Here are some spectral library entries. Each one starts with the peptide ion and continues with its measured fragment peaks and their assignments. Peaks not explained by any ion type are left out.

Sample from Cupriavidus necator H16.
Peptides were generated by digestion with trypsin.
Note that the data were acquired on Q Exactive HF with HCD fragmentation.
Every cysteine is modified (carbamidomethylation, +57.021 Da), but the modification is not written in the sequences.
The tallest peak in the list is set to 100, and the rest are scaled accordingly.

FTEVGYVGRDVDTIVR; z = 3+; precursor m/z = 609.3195
136.08 14 Y immonium
175.12 20 y_1
187.14 4 int(TI-28)
203.10 2 int(TE-28)
213.09 7 int(TE-18)
215.10 4 int(DV)
215.14 5 int(TI)
221.13 36 a_2
231.10 8 int(TE)
231.11 30 b_2-18
249.12 22 b_2
257.16 4 y_2-17
360.16 18 b_3-18
378.17 9 b_3
488.32 28 y_4
515.79 7 y_9(2+)
565.32 9 y_10(2+)
603.35 2 y_5
646.85 11 y_11(2+)
675.36 94 y_12(2+)
702.41 5 y_6
724.90 62 y_13(2+)
780.41 10 y_14-18(2+)
789.42 100 y_14(2+)
826.42 2 b_15(2+)
839.94 46 y_15(2+)
1013.54 6 y_9-17
Estimated confidence: very high

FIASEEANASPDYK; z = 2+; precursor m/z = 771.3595
120.08 33 F immonium
129.10 4 y_1-18
130.09 2 y_1-17
136.08 3 Y immonium
147.11 6 y_1
159.08 5 int(AS)
185.13 2 int(IA)
213.09 1 int(PD)
217.08 3 int(SE)
233.17 100 a_2
261.16 42 b_2
310.18 14 y_2
332.20 11 b_3
346.12 2 int(SEE)
376.15 2 int(PDY)
401.22 1 b_4-18
417.16 1 int(ASEE)
419.23 2 b_4
425.20 2 y_3
504.25 2 y_4-18
522.26 45 y_4
530.26 1 b_5-18
609.29 20 y_5
659.31 1 b_6-18
680.33 9 y_6
794.37 13 y_7
865.41 19 y_8
976.43 2 y_9-18
994.45 18 y_9
1123.49 10 y_10
1192.51 1 y_11-18
1210.53 24 y_11
1263.55 4 y_12-18
1281.56 47 y_12
Estimated confidence: very high

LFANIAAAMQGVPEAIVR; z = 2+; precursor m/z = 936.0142
175.12 15 y_1
186.09 7 int(AN)
200.14 5 int(NI-28)
228.13 6 int(NI)
233.17 15 a_2
261.16 19 b_2
274.19 6 y_2
299.17 12 int(ANI)
332.20 11 b_3
333.16 13 int(FAN)
370.21 8 int(ANIA)
382.21 3 int(QGVP)
387.27 5 y_3
418.25 9 a_4
429.22 4 b_4-17
446.24 29 b_4
458.31 11 y_4
531.33 11 a_5
542.30 9 b_5-17
559.32 14 b_5
613.33 10 b_6-17
630.36 8 b_6
667.38 5 y_6-17
684.41 88 y_6
701.40 7 b_7
755.41 8 b_8-17
772.44 9 b_8
783.47 9 y_7
840.49 53 y_8
886.45 3 b_9-17
903.48 3 b_9
950.55 4 y_9-18
951.53 9 y_9-17
968.55 38 y_9
1088.56 4 b_11
1099.59 61 y_10
1170.63 65 y_11
1241.67 70 y_12
1295.69 4 y_13-17
1312.71 100 y_13
1425.79 12 y_14
1539.84 5 y_15
1610.87 6 y_16
Estimated confidence: very high